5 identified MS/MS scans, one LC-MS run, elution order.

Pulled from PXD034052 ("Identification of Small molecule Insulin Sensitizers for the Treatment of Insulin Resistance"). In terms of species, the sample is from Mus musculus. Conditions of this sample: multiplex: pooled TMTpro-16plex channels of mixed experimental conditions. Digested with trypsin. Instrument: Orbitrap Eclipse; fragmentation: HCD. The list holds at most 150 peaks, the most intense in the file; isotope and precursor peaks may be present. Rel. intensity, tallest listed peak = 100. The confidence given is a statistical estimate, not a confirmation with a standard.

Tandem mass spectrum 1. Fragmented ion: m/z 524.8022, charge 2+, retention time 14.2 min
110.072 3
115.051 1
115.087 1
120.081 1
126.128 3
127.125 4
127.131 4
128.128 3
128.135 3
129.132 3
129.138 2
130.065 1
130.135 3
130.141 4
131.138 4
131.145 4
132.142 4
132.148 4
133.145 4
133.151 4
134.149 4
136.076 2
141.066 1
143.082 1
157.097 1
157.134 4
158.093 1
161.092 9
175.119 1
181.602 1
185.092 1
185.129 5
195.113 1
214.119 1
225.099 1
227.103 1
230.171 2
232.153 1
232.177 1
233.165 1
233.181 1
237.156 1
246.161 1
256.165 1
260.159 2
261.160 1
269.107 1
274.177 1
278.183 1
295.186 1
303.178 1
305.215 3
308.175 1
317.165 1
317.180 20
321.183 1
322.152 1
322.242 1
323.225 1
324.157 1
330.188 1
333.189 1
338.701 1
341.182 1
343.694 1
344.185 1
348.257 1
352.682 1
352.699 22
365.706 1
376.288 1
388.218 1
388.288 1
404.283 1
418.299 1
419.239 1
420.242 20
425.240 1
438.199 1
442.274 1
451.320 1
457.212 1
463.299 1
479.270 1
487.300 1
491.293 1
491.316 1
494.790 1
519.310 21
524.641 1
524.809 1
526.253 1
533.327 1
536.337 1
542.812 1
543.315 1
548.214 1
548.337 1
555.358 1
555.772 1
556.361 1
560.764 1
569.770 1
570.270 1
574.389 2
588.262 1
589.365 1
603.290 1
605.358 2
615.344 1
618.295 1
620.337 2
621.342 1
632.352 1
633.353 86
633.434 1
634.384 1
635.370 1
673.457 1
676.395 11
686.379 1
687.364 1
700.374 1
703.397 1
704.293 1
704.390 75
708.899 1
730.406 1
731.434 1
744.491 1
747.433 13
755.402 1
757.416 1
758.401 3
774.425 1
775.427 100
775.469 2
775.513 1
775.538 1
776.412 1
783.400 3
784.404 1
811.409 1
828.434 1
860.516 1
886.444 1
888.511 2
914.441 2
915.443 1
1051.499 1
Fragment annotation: 161.092 -> y2 +AA | 274.177 -> y3 +I | 420.242 -> b1 +(tmtpro)-D | 519.310 -> b2 +V | 633.353 -> b3 +N | 704.390 -> b4 +A | 775.427 -> b5 +A | 888.511 -> b6 +I | 143.082 -> y2-H2O | 256.165 -> y3-H2O | 615.344 -> b3-H2O | 686.379 -> b4-H2O | 687.364 -> b4-NH3 | 757.416 -> b5-H2O | 758.401 -> b5-NH3 | 491.316 -> a2 | 605.358 -> a3 | 676.395 -> a4 | 747.433 -> a5 | 860.516 -> a6 | 157.134 -> int(AI-CO) | 185.129 -> int(AI) | 214.119 -> int(VN) | 305.215 -> whole tag | 126.128 -> reporter ion | 127.125 -> reporter ion | 127.131 -> reporter ion | 128.128 -> reporter ion | 128.135 -> reporter ion | 129.132 -> reporter ion | 129.138 -> reporter ion | 130.135 -> reporter ion | 130.141 -> reporter ion | 131.138 -> reporter ion | 131.145 -> reporter ion | 132.142 -> reporter ion | 132.148 -> reporter ion | 133.145 -> reporter ion | 133.151 -> reporter ion | 134.149 -> reporter ion
Proposed peptide: (tmtpro)-DVNAAIAA (confidence 0.99)
Source protein: Tubulin alpha-4A chain (Tuba4a, P68368)
Species: Mus musculus

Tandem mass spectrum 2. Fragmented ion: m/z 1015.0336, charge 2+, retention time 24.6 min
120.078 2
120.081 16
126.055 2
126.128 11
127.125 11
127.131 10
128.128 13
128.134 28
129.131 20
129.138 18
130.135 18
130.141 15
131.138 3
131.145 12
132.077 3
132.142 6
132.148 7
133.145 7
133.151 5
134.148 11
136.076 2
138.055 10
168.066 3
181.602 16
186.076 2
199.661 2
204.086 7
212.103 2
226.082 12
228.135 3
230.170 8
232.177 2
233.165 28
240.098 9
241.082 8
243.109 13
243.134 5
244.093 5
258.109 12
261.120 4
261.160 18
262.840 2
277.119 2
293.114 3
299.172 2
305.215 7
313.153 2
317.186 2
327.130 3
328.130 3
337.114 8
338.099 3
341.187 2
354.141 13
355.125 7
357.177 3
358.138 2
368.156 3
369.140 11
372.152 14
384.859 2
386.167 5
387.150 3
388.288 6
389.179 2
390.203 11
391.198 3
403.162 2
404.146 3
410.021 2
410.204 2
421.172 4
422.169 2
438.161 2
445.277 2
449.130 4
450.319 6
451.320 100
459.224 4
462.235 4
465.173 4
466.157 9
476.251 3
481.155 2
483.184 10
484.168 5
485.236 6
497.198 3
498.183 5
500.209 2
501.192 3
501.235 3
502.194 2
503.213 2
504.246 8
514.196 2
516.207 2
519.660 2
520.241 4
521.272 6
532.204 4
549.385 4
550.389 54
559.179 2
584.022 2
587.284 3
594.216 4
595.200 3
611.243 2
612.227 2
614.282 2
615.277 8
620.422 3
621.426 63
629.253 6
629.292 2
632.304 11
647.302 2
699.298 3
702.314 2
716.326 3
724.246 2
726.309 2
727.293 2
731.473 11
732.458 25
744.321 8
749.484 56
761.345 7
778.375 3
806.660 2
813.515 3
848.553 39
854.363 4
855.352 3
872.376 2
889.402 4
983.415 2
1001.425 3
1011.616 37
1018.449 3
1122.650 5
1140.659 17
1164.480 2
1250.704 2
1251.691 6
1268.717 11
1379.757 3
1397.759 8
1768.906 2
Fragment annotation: 451.320 -> y1 +K(tmtpro) | 550.389 -> y2 +V | 621.426 -> y3 +A | 749.484 -> y4 +Q | 848.553 -> y5 +V | 1011.616 -> y6 +Y | 1140.659 -> y7 +E | 1268.717 -> y8 +Q | 1397.759 -> y9 +E | 1768.906 -> y12 +ENQ | 261.160 -> b2 +FL | 390.203 -> b3 +E | 504.246 -> b4 +N | 632.304 -> b5 +Q | 761.345 -> b6 +E | 889.402 -> b7 +Q | 1018.449 -> b8 +E | 731.473 -> y4-H2O | 732.458 -> y4-NH3 | 1122.650 -> y7-H2O | 1250.704 -> y8-H2O | 1251.691 -> y8-NH3 | 1379.757 -> y9-H2O | 615.277 -> b5-NH3 | 744.321 -> b6-NH3 | 872.376 -> b7-NH3 | 1001.425 -> b8-NH3 | 1164.480 -> b9-NH3 | 233.165 -> a2 | 476.251 -> a4 | 226.082 -> int(EN-H2O) | 228.135 -> int(VQ) | 240.098 -> int(QE-H2O) | 243.109 -> int(NQ) | 243.134 -> int(LE) | 244.093 -> int(EN) | 258.109 -> int(QE) | 293.114 -> int(EY) | 299.172 -> int(VQA) | 354.141 -> int(ENQ-H2O) | 357.177 -> int(LEN) | 368.156 -> int(QEQ-H2O) | 369.140 -> int(EQE-H2O) | 372.152 -> int(ENQ) | 386.167 -> int(QEQ) | 387.150 -> int(EQE) | 391.198 -> int(YVQ) | 403.162 -> int(QEY-H2O) | 421.172 -> int(QEY) | 462.235 -> int(YVQA) | 485.236 -> int(LENQ) | 500.209 -> int(NQEQ) | 501.192 -> int(ENQE) | 520.241 -> int(QEYV) | 120.081 -> F immonium | 136.076 -> Y immonium | 305.215 -> whole tag | 126.128 -> reporter ion | 127.125 -> reporter ion | 127.131 -> reporter ion | 128.128 -> reporter ion | 128.134 -> reporter ion | 129.131 -> reporter ion | 129.138 -> reporter ion | 130.135 -> reporter ion | 130.141 -> reporter ion | 131.138 -> reporter ion | 131.145 -> reporter ion | 132.142 -> reporter ion | 132.148 -> reporter ion | 133.145 -> reporter ion | 133.151 -> reporter ion | 134.148 -> reporter ion | 502.194 -> int(ENQE) M+1
Proposed peptide: FLENQEQEYVQAVK(tmtpro) (confidence 0.99)
Source protein: Annexin A1 (Anxa1, P10107)
Species: Mus musculus

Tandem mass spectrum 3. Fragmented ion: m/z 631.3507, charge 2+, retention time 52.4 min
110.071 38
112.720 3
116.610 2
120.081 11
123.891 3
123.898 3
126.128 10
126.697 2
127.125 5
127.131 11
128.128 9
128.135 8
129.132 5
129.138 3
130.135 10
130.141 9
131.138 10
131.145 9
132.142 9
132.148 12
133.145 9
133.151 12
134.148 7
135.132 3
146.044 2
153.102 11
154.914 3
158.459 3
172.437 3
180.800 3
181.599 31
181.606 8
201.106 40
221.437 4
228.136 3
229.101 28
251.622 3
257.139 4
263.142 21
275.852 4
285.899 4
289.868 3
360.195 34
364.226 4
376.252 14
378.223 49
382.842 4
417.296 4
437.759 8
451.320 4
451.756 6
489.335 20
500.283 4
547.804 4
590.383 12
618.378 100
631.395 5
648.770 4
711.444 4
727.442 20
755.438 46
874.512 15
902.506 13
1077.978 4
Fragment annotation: 263.142 -> y2 +ML | 360.195 -> y3 +P | 376.252 -> b1 +(tmtpro)-A | 489.335 -> b2 +L | 618.378 -> b3 +E | 755.438 -> b4 +H | 378.223 -> b4²⁺ | 902.506 -> b5 +F | 451.756 -> b5²⁺ | 500.283 -> b6²⁺ +P | 590.383 -> a3 | 727.442 -> a4 | 874.512 -> a5 | 201.106 -> int(PM-CO) | 229.101 -> int(PM) | 110.071 -> H immonium | 120.081 -> F immonium | 126.128 -> reporter ion | 127.125 -> reporter ion | 127.131 -> reporter ion | 128.128 -> reporter ion | 128.135 -> reporter ion | 129.132 -> reporter ion | 129.138 -> reporter ion | 130.135 -> reporter ion | 130.141 -> reporter ion | 131.138 -> reporter ion | 131.145 -> reporter ion | 132.142 -> reporter ion | 132.148 -> reporter ion | 133.145 -> reporter ion | 133.151 -> reporter ion | 134.148 -> reporter ion
Proposed peptide: (tmtpro)-ALEHFPML (confidence 0.99)
Source protein: Glycerol-3-phosphate dehydrogenase, mitochondrial (Gpd2, Q64521)
Species: Mus musculus

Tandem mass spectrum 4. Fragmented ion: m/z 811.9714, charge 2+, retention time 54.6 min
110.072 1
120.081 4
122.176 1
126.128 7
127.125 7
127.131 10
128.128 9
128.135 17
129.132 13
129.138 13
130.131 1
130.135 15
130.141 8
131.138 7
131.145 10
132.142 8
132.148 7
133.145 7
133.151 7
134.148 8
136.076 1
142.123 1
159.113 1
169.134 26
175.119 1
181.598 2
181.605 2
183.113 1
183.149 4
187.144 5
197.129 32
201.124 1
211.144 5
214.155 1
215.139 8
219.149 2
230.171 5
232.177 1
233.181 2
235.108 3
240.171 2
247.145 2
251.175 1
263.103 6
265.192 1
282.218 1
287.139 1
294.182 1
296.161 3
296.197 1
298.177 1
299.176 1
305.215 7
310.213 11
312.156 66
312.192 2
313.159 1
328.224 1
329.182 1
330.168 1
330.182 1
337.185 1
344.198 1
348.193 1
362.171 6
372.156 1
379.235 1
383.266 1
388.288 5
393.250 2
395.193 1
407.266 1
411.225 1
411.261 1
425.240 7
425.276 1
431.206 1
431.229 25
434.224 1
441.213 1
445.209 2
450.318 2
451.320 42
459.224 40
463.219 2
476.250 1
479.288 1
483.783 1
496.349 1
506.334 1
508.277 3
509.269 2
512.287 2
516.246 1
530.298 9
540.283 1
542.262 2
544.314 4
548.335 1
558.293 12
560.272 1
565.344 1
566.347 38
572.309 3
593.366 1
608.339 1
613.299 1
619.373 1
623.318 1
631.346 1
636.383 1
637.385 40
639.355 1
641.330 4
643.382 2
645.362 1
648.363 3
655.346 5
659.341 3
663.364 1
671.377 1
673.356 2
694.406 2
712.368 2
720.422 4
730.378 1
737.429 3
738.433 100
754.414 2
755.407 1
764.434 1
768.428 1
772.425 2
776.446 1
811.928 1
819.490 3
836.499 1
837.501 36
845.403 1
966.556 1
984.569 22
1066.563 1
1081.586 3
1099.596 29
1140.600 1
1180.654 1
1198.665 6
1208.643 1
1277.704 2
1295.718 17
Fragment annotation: 451.320 -> y1 +K(tmtpro) | 566.347 -> y2 +D | 637.385 -> y3 +A | 738.433 -> y4 +T | 837.501 -> y5 +V | 984.569 -> y6 +F | 1099.596 -> y7 +D | 1198.665 -> y8 +V | 1295.718 -> y9 +P | 648.363 -> y9²⁺ | 215.139 -> b2 +IT | 328.224 -> b3 +L | 425.276 -> b4 +P | 548.335 -> y2-H2O | 619.373 -> y3-H2O | 720.422 -> y4-H2O | 819.490 -> y5-H2O | 966.556 -> y6-H2O | 483.783 -> y6-H2O²⁺ | 1081.586 -> y7-H2O | 1180.654 -> y8-H2O | 1277.704 -> y9-H2O | 639.355 -> y9-H2O²⁺ | 197.129 -> b2-H2O | 310.213 -> b3-H2O | 407.266 -> b4-H2O | 506.334 -> b5-H2O | 768.428 -> b7-H2O | 187.144 -> a2 | 183.113 -> int(VT-H2O) | 183.149 -> int(LP-CO) | 201.124 -> int(VT) | 211.144 -> int(LP) | 219.149 -> int(FV-CO) | 235.108 -> int(DF-CO) | 247.145 -> int(FV) | 263.103 -> int(DF) | 294.182 -> int(TLP-H2O) | 312.156 -> int(PVD) | 312.192 -> int(TLP) | 330.182 -> int(FVT-H2O) | 348.193 -> int(FVT) | 362.171 -> int(VDF) | 411.261 -> int(TLPV) | 425.240 -> int(LPVD) | 459.224 -> int(PVDF) | 463.219 -> int(DFVT) | 558.293 -> int(PVDFV) | 659.341 -> int(PVDFVT) | 120.081 -> F immonium | 305.215 -> whole tag | 126.128 -> reporter ion | 127.125 -> reporter ion | 127.131 -> reporter ion | 128.128 -> reporter ion | 128.135 -> reporter ion | 129.132 -> reporter ion | 129.138 -> reporter ion | 130.131 -> reporter ion | 130.135 -> reporter ion | 130.141 -> reporter ion | 131.138 -> reporter ion | 131.145 -> reporter ion | 132.142 -> reporter ion | 132.148 -> reporter ion | 133.145 -> reporter ion | 133.151 -> reporter ion | 134.148 -> reporter ion | 313.159 -> int(PVD) M+1
Proposed peptide: ITLPVDFVTADK(tmtpro) (confidence 0.99)
Source protein: Phosphoglycerate kinase 1 (Pgk1, P09411)
Species: Mus musculus

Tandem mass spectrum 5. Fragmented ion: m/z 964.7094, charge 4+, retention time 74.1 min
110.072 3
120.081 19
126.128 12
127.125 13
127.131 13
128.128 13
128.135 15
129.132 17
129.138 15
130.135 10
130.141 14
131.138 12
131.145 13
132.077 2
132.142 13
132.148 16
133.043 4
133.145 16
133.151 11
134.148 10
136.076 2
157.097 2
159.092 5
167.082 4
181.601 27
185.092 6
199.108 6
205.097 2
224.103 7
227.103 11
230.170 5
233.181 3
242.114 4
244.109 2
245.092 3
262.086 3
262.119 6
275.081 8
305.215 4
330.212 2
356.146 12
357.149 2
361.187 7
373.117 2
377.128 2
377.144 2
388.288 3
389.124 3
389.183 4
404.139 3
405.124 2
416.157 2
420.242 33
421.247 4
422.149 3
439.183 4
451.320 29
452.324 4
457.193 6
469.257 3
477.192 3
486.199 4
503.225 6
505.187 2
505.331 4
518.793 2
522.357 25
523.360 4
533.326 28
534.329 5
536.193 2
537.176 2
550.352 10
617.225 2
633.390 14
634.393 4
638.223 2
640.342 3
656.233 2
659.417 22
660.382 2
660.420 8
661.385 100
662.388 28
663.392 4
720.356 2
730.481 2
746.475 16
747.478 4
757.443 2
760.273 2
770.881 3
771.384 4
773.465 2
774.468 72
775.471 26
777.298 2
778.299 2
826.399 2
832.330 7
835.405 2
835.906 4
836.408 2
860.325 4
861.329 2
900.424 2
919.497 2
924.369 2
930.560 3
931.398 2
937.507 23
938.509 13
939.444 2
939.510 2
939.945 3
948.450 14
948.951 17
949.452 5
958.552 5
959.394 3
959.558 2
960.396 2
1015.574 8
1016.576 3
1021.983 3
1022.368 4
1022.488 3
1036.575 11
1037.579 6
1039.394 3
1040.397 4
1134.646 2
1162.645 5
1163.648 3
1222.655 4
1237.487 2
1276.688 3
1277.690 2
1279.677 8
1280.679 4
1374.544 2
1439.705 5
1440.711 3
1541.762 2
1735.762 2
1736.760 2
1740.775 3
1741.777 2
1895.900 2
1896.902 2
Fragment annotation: 451.320 -> y1 +K(tmtpro) | 522.357 -> y2 +A | 659.417 -> y3 +H | 330.212 -> y3²⁺ | 937.507 -> y5 +YD | 469.257 -> y5²⁺ | 1036.575 -> y6 +V | 518.793 -> y6²⁺ | 1222.655 -> y7 +W | 1279.677 -> y8 +G | 640.342 -> y8²⁺ | 1439.705 -> y9 +C(cam) | 720.356 -> y9²⁺ | 770.881 -> y10²⁺ +T | 835.405 -> y11²⁺ +E | 1895.900 -> y13 +PE | 948.450 -> y13²⁺ | 1021.983 -> y14²⁺ +F | 420.242 -> b1 +(tmtpro)-D | 533.326 -> b2 +L | 661.385 -> b3 +Q | 774.468 -> b4 +L | 958.552 -> b6 +PS | 1015.574 -> b7 +G | 1162.645 -> b8 +F | 1276.688 -> b9 +N | 919.497 -> y5-H2O | 826.399 -> y11-H2O²⁺ | 939.444 -> y13-H2O²⁺ | 939.945 -> y13-NH3²⁺ | 757.443 -> b4-NH3 | 505.331 -> a2 | 633.390 -> a3 | 746.475 -> a4 | 930.560 -> a6 | 1134.646 -> a8 | 157.097 -> int(PS-CO) | 167.082 -> int(PS-H2O) | 185.092 -> int(PS) | 199.108 -> int(PE-CO) | 205.097 -> int(GF) | 224.103 -> int(PSG-H2O) | 227.103 -> int(PE) | 242.114 -> int(PSG) | 244.109 -> int(GW) | 262.086 -> int(TC(cam)) | 262.119 -> int(FN) | 275.081 -> int(NC(cam)) | 356.146 -> int(PEE) | 377.144 -> int(NFD) | 389.124 -> int(NC(cam)N) | 389.183 -> int(PSGF) | 404.139 -> int(C(cam)GW) | 416.157 -> int(YDH) | 422.149 -> int(FNC(cam)) | 457.193 -> int(PEET) | 503.225 -> int(PSGFN) | 505.187 -> int(TC(cam)GW) | 536.193 -> int(FNC(cam)N) | 537.176 -> int(C(cam)NFD) | 617.225 -> int(PEETC(cam)) | 110.072 -> H immonium | 120.081 -> F immonium | 133.043 -> C(cam) immonium | 136.076 -> Y immonium | 159.092 -> W immonium | 305.215 -> whole tag | 126.128 -> reporter ion | 127.125 -> reporter ion | 127.131 -> reporter ion | 128.128 -> reporter ion | 128.135 -> reporter ion | 129.132 -> reporter ion | 129.138 -> reporter ion | 130.135 -> reporter ion | 130.141 -> reporter ion | 131.138 -> reporter ion | 131.145 -> reporter ion | 132.142 -> reporter ion | 132.148 -> reporter ion | 133.145 -> reporter ion | 133.151 -> reporter ion | 134.148 -> reporter ion | 357.149 -> int(PEE) M+1 | 421.247 -> b1 M+1 | 452.324 -> y1 M+1 | 523.360 -> y2 M+1 | 534.329 -> b2 M+1 | 634.393 -> a3 M+1 | 660.420 -> y3 M+1 | 662.388 -> b3 M+1 | 663.392 -> b3 M+2 | 747.478 -> a4 M+1 | 771.384 -> y10²⁺ M+1 | 775.471 -> b4 M+1 | 835.906 -> y11²⁺ M+1 | 836.408 -> y11²⁺ M+2 | 938.509 -> y5 M+1 | 939.510 -> y5 M+2 | 948.951 -> y13²⁺ M+1 | 949.452 -> y13²⁺ M+2 | 959.558 -> b6 M+1 | 1016.576 -> b7 M+1 | 1022.488 -> y14²⁺ M+1 | 1037.579 -> y6 M+1 | 1163.648 -> b8 M+1 | 1277.690 -> b9 M+1 | 1280.679 -> y8 M+1 | 1440.711 -> y9 M+1 | 1896.902 -> y13 M+1
Proposed peptide: (tmtpro)-DLQLPSGFNC(cam)NFDFPEETC(cam)GWVYDHAK(tmtpro) picked at isotope +1 (confidence 0.98)
Source protein: Neuropilin-2 (Nrp2, O35375)
Species: Mus musculus